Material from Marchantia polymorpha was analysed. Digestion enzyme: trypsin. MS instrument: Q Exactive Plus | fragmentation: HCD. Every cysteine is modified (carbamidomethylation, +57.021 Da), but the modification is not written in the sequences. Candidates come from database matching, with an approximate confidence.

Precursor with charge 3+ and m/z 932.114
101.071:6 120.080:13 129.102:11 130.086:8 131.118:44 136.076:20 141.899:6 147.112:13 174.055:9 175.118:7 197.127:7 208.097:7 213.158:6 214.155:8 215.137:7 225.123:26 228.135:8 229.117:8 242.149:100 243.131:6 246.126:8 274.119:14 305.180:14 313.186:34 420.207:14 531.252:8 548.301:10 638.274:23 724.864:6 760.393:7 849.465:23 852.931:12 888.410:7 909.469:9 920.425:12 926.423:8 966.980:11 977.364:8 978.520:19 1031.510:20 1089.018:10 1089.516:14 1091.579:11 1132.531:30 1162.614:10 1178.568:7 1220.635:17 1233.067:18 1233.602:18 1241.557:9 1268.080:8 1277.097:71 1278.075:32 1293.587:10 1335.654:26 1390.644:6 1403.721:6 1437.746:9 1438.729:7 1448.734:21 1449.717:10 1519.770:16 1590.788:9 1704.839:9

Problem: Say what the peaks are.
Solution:
m/z 147.112: y1+
m/z 305.180: y3+
m/z 420.207: y4+
m/z 548.301: y5+
m/z 849.465: y8+
m/z 978.520: y9+
m/z 1091.579: y10+
m/z 1220.635: y11+
m/z 1335.654: y12+
m/z 1448.734: y13+
m/z 724.864: y13++
m/z 1519.770: y14+
m/z 760.393: y14++
m/z 1590.788: y15+
m/z 1704.839: y16+
m/z 852.931: y16++
m/z 909.469: y17++
m/z 966.980: y18++
m/z 1031.510: y19++
m/z 1089.018: y20++
m/z 1132.531: y21++
m/z 1241.557: y22++
m/z 1277.097: y23++
m/z 242.149: b2+
m/z 313.186: b3+
m/z 531.252: b4+
m/z 977.364: b8+
m/z 129.102: y1-H2O+
m/z 130.086: y1-NH3+
m/z 1233.067: y22-NH3++
m/z 1268.080: y23-H2O++
m/z 225.123: b2-NH3+
m/z 214.155: a2+
m/z 926.423: p-NH3+++
m/z 197.127: TL-H2O internal
m/z 215.137: TL internal
m/z 229.117: DL internal
m/z 243.131: EL internal
m/z 101.071: imm(Q)
m/z 1089.516: y20++ iso1

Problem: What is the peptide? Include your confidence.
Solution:
1. LQAW[Dioxidation]SDEDLNAALDELESTLKDSAK: 90%

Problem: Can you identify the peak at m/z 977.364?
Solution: mz=977.364; ion=b8+; description=the first 8 residues (LQAWSDED), charge 1+

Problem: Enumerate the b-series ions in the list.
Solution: b2, b3, b4 and b8.